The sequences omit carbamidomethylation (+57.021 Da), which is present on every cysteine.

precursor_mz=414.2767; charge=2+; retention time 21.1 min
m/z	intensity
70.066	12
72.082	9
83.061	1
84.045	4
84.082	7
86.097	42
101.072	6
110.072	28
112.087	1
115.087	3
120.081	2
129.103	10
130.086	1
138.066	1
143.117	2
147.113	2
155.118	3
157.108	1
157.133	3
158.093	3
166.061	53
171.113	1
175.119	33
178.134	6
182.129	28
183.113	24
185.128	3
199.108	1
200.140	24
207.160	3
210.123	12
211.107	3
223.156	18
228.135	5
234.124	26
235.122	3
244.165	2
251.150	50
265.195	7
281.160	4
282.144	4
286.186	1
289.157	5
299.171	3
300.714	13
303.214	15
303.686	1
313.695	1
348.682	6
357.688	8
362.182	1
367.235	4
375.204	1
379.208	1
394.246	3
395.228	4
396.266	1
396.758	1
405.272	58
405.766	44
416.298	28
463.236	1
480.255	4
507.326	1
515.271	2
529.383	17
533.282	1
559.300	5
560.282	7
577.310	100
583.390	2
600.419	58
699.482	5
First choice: QVALIKR - 99%
Mods: none; Theoretical neutral mass: 826.5389 Da; Bonds covered: 6 of 6; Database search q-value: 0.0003; Observed mass: 826.539 Da; Residues whose order the peaks leave open: none
Peak assignments: y5 600.419; parent-H2O^2+ 405.272; parent-NH3^2+ 405.766; Imm-L/I 86.097; y1 175.119; y3 416.298; a2 200.140; y4 529.383; y2 303.214; y5^2+ 300.714; b2-H2O 210.123; Imm-V 72.082; y4^2+ 265.195; Imm-K-NH3 84.082; a1 101.072; b2 228.135; y6 699.482; b3-H2O 281.160; Imm-Q-NH3 84.045; b3-NH3 282.144; b4-NH3 395.228; internal AL-CO 157.133; y1-NH3 158.093; b2-NH3 211.107; b3 299.171; b4-H2O 394.246; internal AL 185.128; y5-NH3 583.390; internal VA-CO 143.117; Imm-R-NH3 112.087; y1-H2O 157.108; internal VA 171.113; b5-H2O 507.326; y2-NH3 286.186

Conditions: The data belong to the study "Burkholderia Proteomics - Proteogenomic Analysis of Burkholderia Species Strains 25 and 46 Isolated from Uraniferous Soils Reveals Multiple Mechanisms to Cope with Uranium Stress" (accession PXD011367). The sample is from Burkholderia sp. H5.7(2011). Sample conditions: strain: SRS-46; genome: SAMN08567954; material: cells; treatment: untreated (no uranium); dose: 0 µM uranium; time: 1 day; medium: 4 M medium with 0.04% yeast extract. Peptides were generated by digestion with trypsin. The mass spectrometer was Q Exactive.